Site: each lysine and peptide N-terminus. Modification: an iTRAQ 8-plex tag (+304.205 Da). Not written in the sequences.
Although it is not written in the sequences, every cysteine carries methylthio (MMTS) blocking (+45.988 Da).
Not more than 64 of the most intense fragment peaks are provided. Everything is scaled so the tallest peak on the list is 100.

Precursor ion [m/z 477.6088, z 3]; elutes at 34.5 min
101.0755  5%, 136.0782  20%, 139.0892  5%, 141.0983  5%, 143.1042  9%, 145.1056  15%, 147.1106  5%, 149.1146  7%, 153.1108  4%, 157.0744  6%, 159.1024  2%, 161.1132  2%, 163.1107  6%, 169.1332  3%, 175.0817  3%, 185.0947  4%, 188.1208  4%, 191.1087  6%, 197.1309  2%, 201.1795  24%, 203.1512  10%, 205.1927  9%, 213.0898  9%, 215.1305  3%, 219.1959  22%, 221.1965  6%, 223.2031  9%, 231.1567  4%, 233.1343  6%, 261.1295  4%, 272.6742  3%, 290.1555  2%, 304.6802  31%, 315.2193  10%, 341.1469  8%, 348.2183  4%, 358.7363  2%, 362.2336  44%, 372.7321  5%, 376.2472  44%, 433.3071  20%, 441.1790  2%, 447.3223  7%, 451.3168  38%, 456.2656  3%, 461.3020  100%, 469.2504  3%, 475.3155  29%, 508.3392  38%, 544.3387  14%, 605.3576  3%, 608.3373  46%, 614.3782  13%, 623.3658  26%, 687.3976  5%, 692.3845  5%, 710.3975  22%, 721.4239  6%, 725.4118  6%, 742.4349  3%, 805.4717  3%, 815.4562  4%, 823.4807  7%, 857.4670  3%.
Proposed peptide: GVM[Oxidation]LSDGK 99%
Modified residues: oxidation on M3 | Elemental formula: C47[13C]14H107N15[15N]2O19S | Precursor error: -1.0 ppm | Bonds covered: 7 of 7 | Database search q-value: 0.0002 | Protein match: Alcohol dehydrogenase 1 (LLUT_LOCUS28505, A0AAV1Y2V8) | Location: 124-131 | Neutral mass: 1429.805 Da | Stretches of unproven order: none
Peak annotations:
451.32 → y1
508.34 → y2
623.37 → y3
710.40 → y4
823.48 → y5
362.23 → b1
461.30 → b2
608.34 → b3
721.42 → b4
605.36 → y3-H2O
692.38 → y4-H2O
805.47 → y5-H2O
544.34 → b3-CH4SO
433.31 → a2

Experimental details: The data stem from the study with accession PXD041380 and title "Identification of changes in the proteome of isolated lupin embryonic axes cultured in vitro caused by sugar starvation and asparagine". The study's record names Lupinus albus and Lupinus mutabilis. The study asks how sugar starvation and asparagine feeding change the proteome of lupin embryonic axes, with a focus on lipid breakdown, peroxisomes and autophagy. Embryonic axes of white lupin and Andean lupin were isolated from imbibed seeds and cultured for 96 h in the dark on Heller medium with or without 60 mM sucrose, each with or without 35 mM asparagine. Proteins were compared by multiplexed iTRAQ labelling in three independent experiments. Sample conditions: material: embryonic axes; time: 96 h in vitro culture; medium: Heller medium. Peptides were produced with trypsin as the protease. The instrument was Q Exactive.